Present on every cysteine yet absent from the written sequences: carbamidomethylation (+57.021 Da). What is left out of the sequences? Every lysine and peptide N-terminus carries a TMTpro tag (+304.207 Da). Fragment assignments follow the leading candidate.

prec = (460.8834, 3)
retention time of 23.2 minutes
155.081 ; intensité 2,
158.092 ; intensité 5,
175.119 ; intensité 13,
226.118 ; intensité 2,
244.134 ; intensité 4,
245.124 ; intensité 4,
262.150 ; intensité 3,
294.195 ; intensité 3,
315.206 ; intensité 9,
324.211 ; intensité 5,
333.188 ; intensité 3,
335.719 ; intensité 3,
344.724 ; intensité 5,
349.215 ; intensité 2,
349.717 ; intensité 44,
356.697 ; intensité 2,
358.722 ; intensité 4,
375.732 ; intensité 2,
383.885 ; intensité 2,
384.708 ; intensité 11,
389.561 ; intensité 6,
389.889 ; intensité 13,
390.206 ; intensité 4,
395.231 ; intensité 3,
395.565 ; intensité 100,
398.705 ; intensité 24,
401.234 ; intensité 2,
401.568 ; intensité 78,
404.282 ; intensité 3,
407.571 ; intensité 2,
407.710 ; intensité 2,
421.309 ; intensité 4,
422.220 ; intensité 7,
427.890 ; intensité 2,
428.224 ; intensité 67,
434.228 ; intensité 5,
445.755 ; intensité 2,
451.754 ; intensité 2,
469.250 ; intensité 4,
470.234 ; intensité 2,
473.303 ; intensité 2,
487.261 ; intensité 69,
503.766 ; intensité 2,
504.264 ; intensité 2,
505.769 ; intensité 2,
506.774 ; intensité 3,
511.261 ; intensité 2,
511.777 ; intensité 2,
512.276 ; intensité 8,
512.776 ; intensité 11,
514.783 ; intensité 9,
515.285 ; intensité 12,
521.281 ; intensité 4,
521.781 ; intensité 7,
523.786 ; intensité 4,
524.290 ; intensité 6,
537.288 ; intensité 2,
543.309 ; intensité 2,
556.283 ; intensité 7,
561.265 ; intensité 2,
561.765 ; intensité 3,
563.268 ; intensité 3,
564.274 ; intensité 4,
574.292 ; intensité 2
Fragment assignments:
y1-NH3: 158.092
y1: 175.119
internal PGA: 226.118
y5++: 244.134
y2-NH3: 245.124
y2: 262.150
b3-H3PO4++: 315.206
y3: 333.188
y7-H3PO4++: 356.697
y4: 390.206
b4-H3PO4++: 398.705
b1: 404.282
precursor-H3PO4+++: 428.224
y5-H2O: 469.250
y5-NH3: 470.234
b2-H3PO4: 473.303
y5: 487.261
b7-H3PO4++: 511.261
y6-H3PO4: 556.283
Top hit: VS(ph)RS(ph)PGASR
Posterior probability: 99%
Cleavages seen: 6 of 8
Protein: Splicing factor, suppressor of white-apricot homolog (SFSWAP, Q12872)
Residues: 831-839
Observed mass: 1379.628 Da
Order taken from the database: S2-S4

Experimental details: Source organism: Homo sapiens. Experimental condition: run type: fraction series; extract: Fe-NTA phosphopeptide enrichment; fraction: 7. Peptides were generated by digestion with trypsin. Fragmentation by HCD; spectra measured on Orbitrap Ascend.